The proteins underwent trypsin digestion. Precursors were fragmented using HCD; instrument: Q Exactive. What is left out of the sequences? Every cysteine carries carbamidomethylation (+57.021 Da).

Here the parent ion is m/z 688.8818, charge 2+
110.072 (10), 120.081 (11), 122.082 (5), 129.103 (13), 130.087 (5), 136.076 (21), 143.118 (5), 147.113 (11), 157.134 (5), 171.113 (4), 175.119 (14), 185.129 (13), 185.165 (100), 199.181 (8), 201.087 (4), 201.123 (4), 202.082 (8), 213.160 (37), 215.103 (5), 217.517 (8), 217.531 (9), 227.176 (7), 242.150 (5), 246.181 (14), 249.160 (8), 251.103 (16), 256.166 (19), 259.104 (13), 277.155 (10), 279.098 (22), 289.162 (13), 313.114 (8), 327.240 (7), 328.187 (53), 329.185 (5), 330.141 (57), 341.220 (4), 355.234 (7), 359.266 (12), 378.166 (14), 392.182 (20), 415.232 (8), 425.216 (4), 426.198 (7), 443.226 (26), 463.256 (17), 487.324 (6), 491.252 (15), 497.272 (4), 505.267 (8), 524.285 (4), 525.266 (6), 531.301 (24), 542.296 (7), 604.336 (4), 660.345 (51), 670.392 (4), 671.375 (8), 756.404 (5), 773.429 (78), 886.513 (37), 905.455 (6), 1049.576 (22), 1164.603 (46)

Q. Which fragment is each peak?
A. 175.119 y1; 289.162 y2; 531.301 y3; 660.345 y4; 773.429 y5; 886.513 y6; 1049.576 y7; 1164.603 y8; 213.160 b2; 328.187 b3; 491.252 b4; 604.336 b5; 756.404 y5-NH3; 185.165 a2; 463.256 a4; 199.181 int. LL-CO; 215.103 int. VD; 227.176 int. LL; 249.160 int. YL-CO; 251.103 int. DY-CO; 277.155 int. YL; 279.098 int. DY; 378.166 int. VDY; 392.182 int. DYL; 505.267 int. DYLL; 136.076 Imm-Y

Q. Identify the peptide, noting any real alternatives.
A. IVDYLLEK[GG]NR (prob. 0.99)

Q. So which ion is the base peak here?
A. The annotation at m/z 185.165 is a2, which stands for the first 2 residues (IV), charge 1+, minus CO.